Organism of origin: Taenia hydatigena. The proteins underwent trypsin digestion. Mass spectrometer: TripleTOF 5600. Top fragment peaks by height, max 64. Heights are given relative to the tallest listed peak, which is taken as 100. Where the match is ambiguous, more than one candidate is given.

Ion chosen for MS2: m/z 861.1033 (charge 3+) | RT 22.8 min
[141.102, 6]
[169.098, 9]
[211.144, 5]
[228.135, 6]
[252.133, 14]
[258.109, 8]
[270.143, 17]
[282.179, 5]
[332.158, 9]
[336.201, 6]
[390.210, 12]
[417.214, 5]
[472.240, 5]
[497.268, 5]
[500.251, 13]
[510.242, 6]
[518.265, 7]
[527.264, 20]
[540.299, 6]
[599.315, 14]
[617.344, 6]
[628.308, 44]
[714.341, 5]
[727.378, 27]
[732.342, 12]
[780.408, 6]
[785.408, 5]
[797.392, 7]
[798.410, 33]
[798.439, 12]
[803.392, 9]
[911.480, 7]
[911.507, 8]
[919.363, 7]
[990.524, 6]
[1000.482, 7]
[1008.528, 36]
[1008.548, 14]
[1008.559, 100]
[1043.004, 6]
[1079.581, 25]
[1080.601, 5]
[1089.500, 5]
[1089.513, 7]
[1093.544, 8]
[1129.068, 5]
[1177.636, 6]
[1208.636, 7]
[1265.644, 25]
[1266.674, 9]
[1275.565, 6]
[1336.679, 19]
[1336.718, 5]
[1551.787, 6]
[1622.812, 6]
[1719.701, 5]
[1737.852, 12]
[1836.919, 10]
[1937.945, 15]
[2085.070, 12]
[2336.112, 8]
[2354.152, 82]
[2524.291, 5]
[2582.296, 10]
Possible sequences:
1) AGVPATFTVDASQAGEAPIAVTHTNR (confident, 99%)
Elemental formula: C111H177N33O38
Intensity explained: 70%
Backbone bonds with an ion: 20 of 25
Source protein: Filamin-A (TASK_LOCUS5142, A0A158R8C1)
Annotation: int PI = 211.144; b3 = 228.135; int PAT-H2O = 252.133; int AGE = 258.109; int PAT = 270.143; int API = 282.179; y3 = 390.210; int PATF = 417.214; b6 = 497.268; y4-NH3 = 510.242; y4 = 527.264; y10++ = 540.299; y5 = 628.308; y6 = 727.378; y7-H2O = 780.408; y7 = 798.410; y16-NH3++ = 803.392; y8 = 911.507; y9-H2O = 990.524; y9 = 1008.559; y20++ = 1043.004; y10 = 1079.581; y21++ = 1093.544; y22++ = 1129.068; y11 = 1208.636; y12 = 1265.644; y13 = 1336.679; y15 = 1551.787; y16 = 1622.812; y17 = 1737.852; y18 = 1836.919; y19 = 1937.945; y20 = 2085.070; y23-H2O = 2336.112; y23 = 2354.152